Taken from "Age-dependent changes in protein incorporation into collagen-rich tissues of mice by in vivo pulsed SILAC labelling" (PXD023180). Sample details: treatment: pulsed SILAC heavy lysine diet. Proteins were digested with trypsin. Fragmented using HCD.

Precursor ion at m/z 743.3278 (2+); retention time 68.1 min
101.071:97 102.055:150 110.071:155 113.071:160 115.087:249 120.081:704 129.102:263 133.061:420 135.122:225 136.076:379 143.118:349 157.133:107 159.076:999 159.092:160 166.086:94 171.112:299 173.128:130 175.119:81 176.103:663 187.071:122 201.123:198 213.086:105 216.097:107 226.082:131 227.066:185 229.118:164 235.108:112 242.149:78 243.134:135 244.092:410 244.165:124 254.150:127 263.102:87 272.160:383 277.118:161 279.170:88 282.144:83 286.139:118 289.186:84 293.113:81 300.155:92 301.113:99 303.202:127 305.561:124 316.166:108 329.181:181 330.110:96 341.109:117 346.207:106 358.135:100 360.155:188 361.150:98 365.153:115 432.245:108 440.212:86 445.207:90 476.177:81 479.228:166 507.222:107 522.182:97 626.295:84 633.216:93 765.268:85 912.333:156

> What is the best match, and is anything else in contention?
DQGGYEDFVEGLR(cit), 0.90

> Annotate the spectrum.
y1+ = 176.103, y2+ = 289.186, y3+ = 346.207, b2+ = 244.092, b3+ = 301.113, b4+ = 358.135, b7+ = 765.268, b8+ = 912.333, y1-NH3+ = 159.076, y2-NH3+ = 272.160, y3-NH3+ = 329.181, b2-H2O+ = 226.082, b2-NH3+ = 227.066, b4-NH3+ = 341.109, b6-NH3+ = 633.216, a2+ = 216.097, int(GL-CO) = 143.118, int(GL) = 171.112, int(EG) = 187.071, int(VE-CO) = 201.123, int(VE) = 229.118, int(DF-CO) = 235.108, int(DF) = 263.102, int(EGL-H2O) = 282.144, int(VEG) = 286.139, int(YE) = 293.113, int(EGL) = 300.155, imm. Q = 101.071, imm. E = 102.055, imm. F = 120.081, imm. Y = 136.076

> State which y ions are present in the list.
y1, y2 and y3.